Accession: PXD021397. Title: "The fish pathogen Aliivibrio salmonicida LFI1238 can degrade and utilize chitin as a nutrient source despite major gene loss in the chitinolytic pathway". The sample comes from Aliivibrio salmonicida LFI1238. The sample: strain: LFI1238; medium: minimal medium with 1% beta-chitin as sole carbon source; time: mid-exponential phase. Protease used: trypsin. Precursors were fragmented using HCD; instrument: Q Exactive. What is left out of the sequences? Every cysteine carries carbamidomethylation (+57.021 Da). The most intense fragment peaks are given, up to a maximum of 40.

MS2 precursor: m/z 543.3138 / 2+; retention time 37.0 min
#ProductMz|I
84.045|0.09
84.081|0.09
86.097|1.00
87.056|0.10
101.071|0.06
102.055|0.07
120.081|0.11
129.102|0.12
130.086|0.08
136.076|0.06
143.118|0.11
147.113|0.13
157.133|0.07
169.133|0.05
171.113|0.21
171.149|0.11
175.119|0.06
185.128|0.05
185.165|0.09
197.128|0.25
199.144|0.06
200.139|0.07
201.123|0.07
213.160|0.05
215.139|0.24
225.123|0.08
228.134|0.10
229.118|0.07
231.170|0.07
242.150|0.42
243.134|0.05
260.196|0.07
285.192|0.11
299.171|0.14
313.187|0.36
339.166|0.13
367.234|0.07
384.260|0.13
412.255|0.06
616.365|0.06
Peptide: ELNLNIEIK
Confidence: high
Next best: none
Formula: C48H84N12O16
Monoisotopic mass: 1084.6128 Da
Precursor error: +0.2 ppm
Explained intensity: 43%
Cleavages seen: 4 of 8
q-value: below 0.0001
Protein match: Glycerophosphoryl diester phosphodiesterase (VSAL_II0337, B6EQW1)
Taxon: Aliivibrio salmonicida
Neutral mass: 1084.613 Da
Order not shown by the fragments: E1-L2, N3-L4, N5-E7
Explained peaks: 147.113 -> y1; 260.196 -> y2; 616.365 -> y5; 243.134 -> b2; 129.102 -> y1-H2O; 130.086 -> y1-NH3; 225.123 -> b2-H2O; 339.166 -> b3-H2O; 102.055 -> a1; 215.139 -> a2; 84.045 -> imm. E-H2O; 84.081 -> imm. K-NH3; 86.097 -> imm. L/I; 87.056 -> imm. N